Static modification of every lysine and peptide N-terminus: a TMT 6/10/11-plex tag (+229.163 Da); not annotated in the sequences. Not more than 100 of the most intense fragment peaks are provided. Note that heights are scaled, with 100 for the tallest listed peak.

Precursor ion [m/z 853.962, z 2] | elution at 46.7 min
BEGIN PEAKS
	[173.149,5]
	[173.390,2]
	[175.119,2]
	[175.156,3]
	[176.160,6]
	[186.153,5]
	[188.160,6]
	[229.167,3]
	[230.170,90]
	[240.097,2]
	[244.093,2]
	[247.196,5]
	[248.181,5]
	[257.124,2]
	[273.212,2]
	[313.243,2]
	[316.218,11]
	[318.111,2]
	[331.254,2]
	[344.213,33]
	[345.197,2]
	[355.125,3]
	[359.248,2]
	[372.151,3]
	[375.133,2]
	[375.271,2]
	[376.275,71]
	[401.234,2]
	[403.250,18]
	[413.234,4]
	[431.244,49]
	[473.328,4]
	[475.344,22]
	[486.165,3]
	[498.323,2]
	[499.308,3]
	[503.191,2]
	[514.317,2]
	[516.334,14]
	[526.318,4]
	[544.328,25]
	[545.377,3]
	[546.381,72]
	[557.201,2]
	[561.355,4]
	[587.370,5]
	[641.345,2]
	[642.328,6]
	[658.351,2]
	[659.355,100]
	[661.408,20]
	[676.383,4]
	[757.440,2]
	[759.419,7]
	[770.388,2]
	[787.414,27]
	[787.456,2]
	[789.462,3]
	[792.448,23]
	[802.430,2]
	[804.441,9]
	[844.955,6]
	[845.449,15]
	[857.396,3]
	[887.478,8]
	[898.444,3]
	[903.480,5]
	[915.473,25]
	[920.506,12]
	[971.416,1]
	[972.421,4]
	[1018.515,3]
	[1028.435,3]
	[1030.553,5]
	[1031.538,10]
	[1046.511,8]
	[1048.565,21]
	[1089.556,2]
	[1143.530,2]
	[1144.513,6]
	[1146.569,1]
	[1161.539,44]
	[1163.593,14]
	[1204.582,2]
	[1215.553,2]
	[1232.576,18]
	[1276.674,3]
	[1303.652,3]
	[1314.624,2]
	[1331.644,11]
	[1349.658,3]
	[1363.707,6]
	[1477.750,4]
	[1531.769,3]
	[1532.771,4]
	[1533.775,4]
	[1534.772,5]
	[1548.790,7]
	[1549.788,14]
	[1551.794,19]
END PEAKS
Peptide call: NSIDQQMDAVK, probability 99%
Mods: only the fixed ones | Elemental formula: C66[13C]8H125N17[15N]2O24S | Theoretical neutral mass: 1705.9075 Da | Intensity explained: 82% | Bonds covered: 10 of 10 | Protein's organism: Drosophila melanogaster | Stretches of unproven order: none
Interpreted peaks: 659.355: b(4)+; 230.170: whole tag; 546.381: y(3)+; 376.275: y(1)+; 431.244: b(2)+; 1161.539: b(8)+; 344.213: b(1)+; 787.414: b(5)+; 915.473: b(6)+; 544.328: b(3)+; 792.448: y(5)+; 475.344: y(2)+; 1048.565: y(7)+; 661.408: y(4)+; 403.250: a(2)+; 1232.576: b(9)+; 845.449: prec-NH3++; 516.334: a(3)+; 1163.593: y(8)+; 920.506: y(6)+; 1331.644: b(10)+; 316.218: a(1)+; 1031.538: y(7)-NH3+; 887.478: a(6)+; 1046.511: b(7)+; 759.419: a(5)+; 844.955: prec-H2O++; 1363.707: y(10)+; 1144.513: b(8)-NH3+; 642.328: b(4)-NH3+; 903.480: y(6)-NH3+; 1030.553: y(7)-H2O+; 526.318: b(3)-H2O+; 413.234: b(2)-H2O+; 1276.674: y(9)+; 372.151: internal DQQ; 1303.652: a(10)+; 898.444: b(6)-NH3+; 1018.515: a(7)+; 244.093: internal DQ; 1215.553: b(9)-NH3+; 1143.530: b(8)-H2O+; 641.345: b(4)-H2O+; 359.248: y(1)-NH3+; 318.111: internal MDA; 1204.582: a(9)+; 257.124: internal QQ; 503.191: internal DQQM; 375.133: internal QMD; 770.388: b(5)-NH3+; 1314.624: b(10)-NH3+; 1146.569: y(8)-NH3+

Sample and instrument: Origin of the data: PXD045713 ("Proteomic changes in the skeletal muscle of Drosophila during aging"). The biological source of the sample is Drosophila melanogaster. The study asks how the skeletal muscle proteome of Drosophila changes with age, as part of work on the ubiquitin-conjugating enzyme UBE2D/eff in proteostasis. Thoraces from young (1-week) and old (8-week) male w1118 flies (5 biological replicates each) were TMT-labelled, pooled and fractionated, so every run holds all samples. Recorded for this sample: run type: fraction series; strain: w1118; material: thorax (skeletal muscle), male; mixed conditions: age 1 week and 8 weeks; fraction: 8. Digestion was done with trypsin. Spectra were recorded on Orbitrap Fusion using HCD fragmentation.